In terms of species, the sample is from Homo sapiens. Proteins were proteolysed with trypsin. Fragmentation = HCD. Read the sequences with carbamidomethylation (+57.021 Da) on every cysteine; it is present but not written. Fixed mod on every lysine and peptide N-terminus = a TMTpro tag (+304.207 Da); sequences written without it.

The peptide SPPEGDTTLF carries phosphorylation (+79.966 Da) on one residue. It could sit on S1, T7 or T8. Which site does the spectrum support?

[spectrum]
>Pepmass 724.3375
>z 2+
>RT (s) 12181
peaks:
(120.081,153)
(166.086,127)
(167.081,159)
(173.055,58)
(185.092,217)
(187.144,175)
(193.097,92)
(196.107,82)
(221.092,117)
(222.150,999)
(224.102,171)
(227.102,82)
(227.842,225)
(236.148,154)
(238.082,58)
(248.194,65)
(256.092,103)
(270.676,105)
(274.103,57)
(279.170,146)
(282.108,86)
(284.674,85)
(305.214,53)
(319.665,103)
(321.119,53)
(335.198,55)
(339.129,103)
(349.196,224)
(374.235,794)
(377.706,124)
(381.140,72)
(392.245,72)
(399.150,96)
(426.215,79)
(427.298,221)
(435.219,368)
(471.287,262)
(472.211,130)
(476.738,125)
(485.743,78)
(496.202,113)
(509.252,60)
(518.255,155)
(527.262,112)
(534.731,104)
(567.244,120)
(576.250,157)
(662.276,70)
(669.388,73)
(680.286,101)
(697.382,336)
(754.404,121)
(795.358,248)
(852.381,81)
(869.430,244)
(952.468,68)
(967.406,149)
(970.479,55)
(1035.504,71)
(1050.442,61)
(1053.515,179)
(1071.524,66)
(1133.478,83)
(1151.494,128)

Looking at b1 at 472.211, b4 at 795.358 and b6 at 967.406, the match is with S1, not with T7. The fragment evidence, b1 at 472.211, b4 at 795.358 and b6 at 967.406, agrees with S1 but not with T8. The peptide is S[Phospho]PPEGDTTLF; the site is S1.

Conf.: 99%
Fragment matches: 697.382 = b4-H3PO4 | 471.287 = b2-H3PO4 | 795.358 = b4 | 869.430 = b6-H3PO4 | 120.081 = immonium F | 967.406 = b6 | 279.170 = y2 | 472.211 = b1 | 1151.494 = b8-H2O | 166.086 = y1 | 754.404 = b5-H3PO4 | 496.202 = internal PPEGD | 256.092 = internal GDT-H2O | 399.150 = internal PEGD | 852.381 = b5 | 1071.524 = b8-H3PO4 | 1050.442 = b7-H2O | 274.103 = internal GDT | 970.479 = b7-H3PO4 | 305.214 = whole tag